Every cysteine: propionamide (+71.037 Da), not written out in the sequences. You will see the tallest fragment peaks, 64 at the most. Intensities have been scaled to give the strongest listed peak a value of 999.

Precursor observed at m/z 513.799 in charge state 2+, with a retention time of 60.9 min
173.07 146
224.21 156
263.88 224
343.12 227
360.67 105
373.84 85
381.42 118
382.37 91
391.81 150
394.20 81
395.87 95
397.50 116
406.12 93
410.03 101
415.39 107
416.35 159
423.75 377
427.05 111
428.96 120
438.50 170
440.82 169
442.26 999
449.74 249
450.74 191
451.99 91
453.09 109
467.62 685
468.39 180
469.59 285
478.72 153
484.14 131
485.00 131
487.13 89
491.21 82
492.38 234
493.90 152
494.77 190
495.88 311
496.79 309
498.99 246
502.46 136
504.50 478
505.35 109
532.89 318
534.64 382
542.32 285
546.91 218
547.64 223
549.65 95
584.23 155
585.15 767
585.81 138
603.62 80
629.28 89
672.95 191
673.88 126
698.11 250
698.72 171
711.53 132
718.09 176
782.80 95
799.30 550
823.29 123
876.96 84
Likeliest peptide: GAVTLPNGLGK
P(correct): 99%
Molecular formula: C45H79N13O14 | Intensity explained: 26% | Protein: Large ribosomal subunit protein uL1 (rplA, A0ABQ0E6D3) | Location: 69-79 | Taxon: Desulfovibrio falkowii | Neutral mass: 1025.583 Da
Peak identities: b5 442.26; y6 585.15; y8 799.30; precursor-H2O++ 504.50; y7 698.11; y9++ 449.74; b9 823.29

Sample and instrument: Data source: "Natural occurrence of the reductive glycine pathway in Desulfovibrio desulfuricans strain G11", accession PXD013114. The sample originates from Desulfovibrio falkowii. Sample details: strain: G11 (DSM 7057); material: cells; medium: heterotrophic (acetate/H2/CO2/sulphate); time: late exponential phase. Proteins were digested with trypsin. Spectra from LTQ Orbitrap, fragmentation method CID. Expect fragment mass errors of up to 0.5 m/z.